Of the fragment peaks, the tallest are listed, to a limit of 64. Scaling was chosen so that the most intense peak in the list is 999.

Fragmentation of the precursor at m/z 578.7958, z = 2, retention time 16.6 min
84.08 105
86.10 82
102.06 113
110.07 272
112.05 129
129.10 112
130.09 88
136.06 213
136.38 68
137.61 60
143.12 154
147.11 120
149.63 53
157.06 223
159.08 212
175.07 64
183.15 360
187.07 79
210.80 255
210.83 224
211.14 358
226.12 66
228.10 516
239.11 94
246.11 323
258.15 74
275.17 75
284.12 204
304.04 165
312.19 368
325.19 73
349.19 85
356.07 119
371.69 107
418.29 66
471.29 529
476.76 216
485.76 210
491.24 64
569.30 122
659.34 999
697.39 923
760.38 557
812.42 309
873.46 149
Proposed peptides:
  DAPLTPASEQK, probability 0.99
PTMs: none; Formula: C49H81N13O19; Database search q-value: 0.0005; Protein match: Inhibitor of cysteine protease 2 (TGME49_272660, A0A125YRK2); Location: 142-152; Order not shown by the fragments: D1-A2, P6-A7, S8-E9
Peak labels: imm. K-NH3 at 84.08; imm. L/I at 86.10; imm. E at 102.06; y1-H2O at 129.10; y1-NH3 at 130.09; y1 at 147.11; a2 at 159.08; b2 at 187.07; y2-NH3 at 258.15; y2 at 275.17; b3 at 284.12; int. PLT at 312.19; y7-H2O++ at 371.69; y9-H2O++ at 476.76; y9++ at 485.76; y4 at 491.24; y6 at 659.34; y7 at 760.38; y8 at 873.46

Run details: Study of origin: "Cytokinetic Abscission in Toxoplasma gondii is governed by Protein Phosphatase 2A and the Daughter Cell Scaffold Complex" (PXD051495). Sample from Toxoplasma gondii. Proteolytic enzyme: trypsin. Instrument used: Q Exactive HF.